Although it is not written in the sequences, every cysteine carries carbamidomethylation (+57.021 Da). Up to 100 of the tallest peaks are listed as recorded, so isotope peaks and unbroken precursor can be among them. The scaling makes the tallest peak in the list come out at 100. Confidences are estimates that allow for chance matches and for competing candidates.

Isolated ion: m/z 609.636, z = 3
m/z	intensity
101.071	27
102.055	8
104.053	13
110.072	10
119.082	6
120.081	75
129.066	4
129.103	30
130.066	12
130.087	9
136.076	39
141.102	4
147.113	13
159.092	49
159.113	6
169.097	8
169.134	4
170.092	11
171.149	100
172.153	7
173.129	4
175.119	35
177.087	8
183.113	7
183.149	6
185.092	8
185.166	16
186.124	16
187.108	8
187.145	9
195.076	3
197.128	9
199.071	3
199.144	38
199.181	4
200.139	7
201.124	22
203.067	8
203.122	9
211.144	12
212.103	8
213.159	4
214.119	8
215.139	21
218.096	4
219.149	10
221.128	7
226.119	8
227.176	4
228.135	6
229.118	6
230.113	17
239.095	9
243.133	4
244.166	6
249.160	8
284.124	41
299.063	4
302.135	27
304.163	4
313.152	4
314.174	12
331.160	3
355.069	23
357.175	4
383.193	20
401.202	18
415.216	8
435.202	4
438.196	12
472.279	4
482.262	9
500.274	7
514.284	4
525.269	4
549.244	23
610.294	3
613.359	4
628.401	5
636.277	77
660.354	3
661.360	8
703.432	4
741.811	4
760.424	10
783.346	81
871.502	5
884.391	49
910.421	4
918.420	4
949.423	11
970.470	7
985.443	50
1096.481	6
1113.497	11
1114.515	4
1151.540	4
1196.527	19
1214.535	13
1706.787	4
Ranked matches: {"VVDSVITQTTFSNMER": "99%"}
Chemical formula: C77H127N21O28S
Calculated mass: 1825.8880 Da
Explained intensity: 64%
Backbone bonds with an ion: 14 of 15
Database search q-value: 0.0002
Protein: 75 kDa invariant surface glycoprotein (Tb05.29K2.250, Q57VX7)
Order not shown by the fragments: none
Fragment annotation: imm(Q) at 101.071; imm(E) at 102.055; imm(M) at 104.053; imm(F) at 120.081; int(SV-CO) at 159.113; int(SV-H2O) at 169.097; a(2) at 171.149; a(2) M+1 at 172.153; y(1) at 175.119; int(VI-CO) at 185.166; int(SV) at 187.108; int(IT-CO) at 187.145; int(IT-H2O) at 197.128; b(2) at 199.144; int(DS) at 203.067; int(TQ-H2O) at 212.103; int(VI) at 213.159; int(IT) at 215.139; int(TQ) at 230.113; int(VDS-H2O) at 284.124; int(VDS) at 302.135; y(2) at 304.163; int(TQT-H2O) at 313.152; b(3) at 314.174; int(TQT) at 331.160; b(4)-H2O at 383.193; b(4) at 401.202; int(DSVI) at 415.216; y(3) at 435.202; a(5) at 472.279; b(5)-H2O at 482.262; b(5) at 500.274; y(4) at 549.244; b(6) at 613.359; y(5) at 636.277; y(6) at 783.346; y(7) at 884.391; y(8) at 985.443; y(9)-NH3 at 1096.481; y(9) at 1113.497; y(10)-H2O at 1196.527; y(10) at 1214.535

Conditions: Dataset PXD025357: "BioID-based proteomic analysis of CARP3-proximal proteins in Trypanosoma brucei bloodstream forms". This sample is of Trypanosoma brucei origin. Sample conditions: material: cells; time: bloodstream form. Protease: trypsin. Data were collected on Q Exactive. Peaks come from MaxQuant's processed lists, in which most multiply charged fragments are given as 1+.